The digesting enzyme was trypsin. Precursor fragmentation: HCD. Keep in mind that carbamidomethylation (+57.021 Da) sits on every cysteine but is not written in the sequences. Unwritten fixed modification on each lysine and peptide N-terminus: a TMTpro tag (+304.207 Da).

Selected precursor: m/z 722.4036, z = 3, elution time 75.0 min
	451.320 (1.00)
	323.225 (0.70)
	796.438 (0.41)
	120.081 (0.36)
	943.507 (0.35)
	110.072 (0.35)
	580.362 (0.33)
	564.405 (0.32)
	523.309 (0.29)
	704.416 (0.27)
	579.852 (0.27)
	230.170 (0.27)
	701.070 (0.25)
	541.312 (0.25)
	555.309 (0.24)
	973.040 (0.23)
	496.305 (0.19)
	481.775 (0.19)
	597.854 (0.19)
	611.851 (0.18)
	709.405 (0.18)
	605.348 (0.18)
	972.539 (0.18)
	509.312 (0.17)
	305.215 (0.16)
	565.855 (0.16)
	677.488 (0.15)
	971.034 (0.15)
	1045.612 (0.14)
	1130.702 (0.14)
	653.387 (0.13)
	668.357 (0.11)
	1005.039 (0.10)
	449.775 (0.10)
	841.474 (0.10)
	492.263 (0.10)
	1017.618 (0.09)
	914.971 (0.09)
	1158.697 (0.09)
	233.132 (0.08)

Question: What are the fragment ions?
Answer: {"451.320": "y1", "580.362": "y2", "709.405": "y3", "796.438": "y4", "943.507": "y5", "481.775": "b6++", "555.309": "b7++", "611.851": "b8++", "1045.612": "b7-CH4SO", "1158.697": "b8-CH4SO", "701.070": "precursor-CH4SO+++", "120.081": "immonium F", "305.215": "cleaved tag"}

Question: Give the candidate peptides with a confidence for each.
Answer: RPVSAM(ox)FIFSEEK
Assignment confidence: 99%

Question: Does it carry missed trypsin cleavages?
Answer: Zero missed sites.